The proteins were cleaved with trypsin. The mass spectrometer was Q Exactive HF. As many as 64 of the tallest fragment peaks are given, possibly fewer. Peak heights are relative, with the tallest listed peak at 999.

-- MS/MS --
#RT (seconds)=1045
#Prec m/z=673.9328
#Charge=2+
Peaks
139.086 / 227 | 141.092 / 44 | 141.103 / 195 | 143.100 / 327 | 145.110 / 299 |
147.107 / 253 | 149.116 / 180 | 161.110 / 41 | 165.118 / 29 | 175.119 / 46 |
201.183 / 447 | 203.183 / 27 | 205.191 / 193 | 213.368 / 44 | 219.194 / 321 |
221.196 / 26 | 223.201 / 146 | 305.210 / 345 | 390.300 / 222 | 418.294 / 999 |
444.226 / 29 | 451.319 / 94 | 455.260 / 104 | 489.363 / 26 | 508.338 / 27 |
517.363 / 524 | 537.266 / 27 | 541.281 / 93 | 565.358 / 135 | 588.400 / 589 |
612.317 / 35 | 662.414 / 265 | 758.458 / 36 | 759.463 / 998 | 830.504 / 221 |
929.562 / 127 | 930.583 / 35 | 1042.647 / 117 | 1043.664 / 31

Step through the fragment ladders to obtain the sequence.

Since the precursor at m/z 673.9328 has charge 2+, its neutral mass is 1345.851 Da.

y ladder, read from the C-terminal end, beginning with water plus a proton (19.018):
y1 451.319: +432.301 = K(+304.21)
y2 508.338: +57.019 = G
y3 565.358: +57.020 = G
y4 662.414: +97.056 = P
y5 759.463: +97.049 = P
y6 830.504: +71.041 = A
y7 929.562: +99.058 = V
Delta (MH+ - last y): 417.30 = L/I with the terminal +304.21

Reading from the N-terminal end, the b series starts at a proton (1.007):
b1 418.294: +417.287 = L/I with the terminal +304.21
b2 517.363: +99.069 = V
b3 588.400: +71.037 = A

The peptide assignment is (itraq8)-IVAPPGGK(itraq8), for which the calculated mass is 1345.854 Da. The mass differences alone cannot distinguish L from I.

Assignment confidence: 99%
Assigned peaks: 418.294 = b1, 759.463 = y5, 588.400 = b3, 517.363 = b2, 305.210 = tag ion, 662.414 = y4, 390.300 = a1, 830.504 = y6, 565.358 = y3, 929.562 = y7, 451.319 = y1, 508.338 = y2, 489.363 = a2